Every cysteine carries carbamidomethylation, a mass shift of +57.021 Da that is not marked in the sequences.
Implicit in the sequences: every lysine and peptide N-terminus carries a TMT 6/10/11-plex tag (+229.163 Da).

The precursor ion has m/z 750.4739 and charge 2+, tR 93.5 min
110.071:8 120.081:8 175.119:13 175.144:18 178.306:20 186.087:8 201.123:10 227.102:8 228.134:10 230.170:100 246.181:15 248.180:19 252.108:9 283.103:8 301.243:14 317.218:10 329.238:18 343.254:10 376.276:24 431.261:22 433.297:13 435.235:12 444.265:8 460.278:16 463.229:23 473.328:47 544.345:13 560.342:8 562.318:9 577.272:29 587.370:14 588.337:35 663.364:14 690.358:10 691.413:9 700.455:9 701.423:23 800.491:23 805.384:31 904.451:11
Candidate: VMQIVINPK, 0.99
Elemental formula: C63[13C]8H124N14[15N]2O16S | Calculated mass: 1498.9311 Da | Share of listed intensity explained: 47% | Cleavages seen: 8 of 8 | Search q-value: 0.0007 | Observed mass: 1498.933 Da | Termini: one end was not made by the enzyme
Annotated peaks: 230.170 -> tag ion, 473.328 -> y2, 588.337 -> b3, 376.276 -> y1, 701.423 -> b4, 800.491 -> b5, 329.238 -> b1, 460.278 -> b2, 301.243 -> a1, 587.370 -> y3, 700.455 -> y4, 560.342 -> a3

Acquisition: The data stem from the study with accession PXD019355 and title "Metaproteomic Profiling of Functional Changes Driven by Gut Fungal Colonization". The sample under study is from Mus musculus. The proteins had been digested by trypsin. Which instrument and fragmentation? Orbitrap Fusion Lumos and HCD.